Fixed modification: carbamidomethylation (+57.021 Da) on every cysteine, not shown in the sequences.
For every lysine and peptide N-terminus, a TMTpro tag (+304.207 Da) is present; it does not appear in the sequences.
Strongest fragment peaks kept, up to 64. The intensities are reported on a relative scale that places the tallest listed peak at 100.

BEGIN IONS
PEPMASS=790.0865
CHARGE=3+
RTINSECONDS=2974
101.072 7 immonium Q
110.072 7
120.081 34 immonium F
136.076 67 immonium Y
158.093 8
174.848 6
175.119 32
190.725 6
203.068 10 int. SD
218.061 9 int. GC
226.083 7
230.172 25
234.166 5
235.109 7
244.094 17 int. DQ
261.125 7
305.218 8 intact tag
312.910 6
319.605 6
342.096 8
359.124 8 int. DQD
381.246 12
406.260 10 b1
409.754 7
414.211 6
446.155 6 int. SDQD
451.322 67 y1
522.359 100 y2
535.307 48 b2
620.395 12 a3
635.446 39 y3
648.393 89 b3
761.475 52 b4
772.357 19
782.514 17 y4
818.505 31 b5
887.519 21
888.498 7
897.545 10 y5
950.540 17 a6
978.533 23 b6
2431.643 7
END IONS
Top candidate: TELLGCYSDQDFLAK - near certain
Monoisotopic mass: 2367.2277 Da | Intensity explained: 77% | Cleavages seen: 11 of 14 | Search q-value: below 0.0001 | Residues the ladder does not order: Y7-Q10

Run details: organism=Mus musculus. Sample conditions: material: medial prefrontal cortex. Protein cleavage by trypsin. Instrument for these spectra: Orbitrap Fusion Lumos.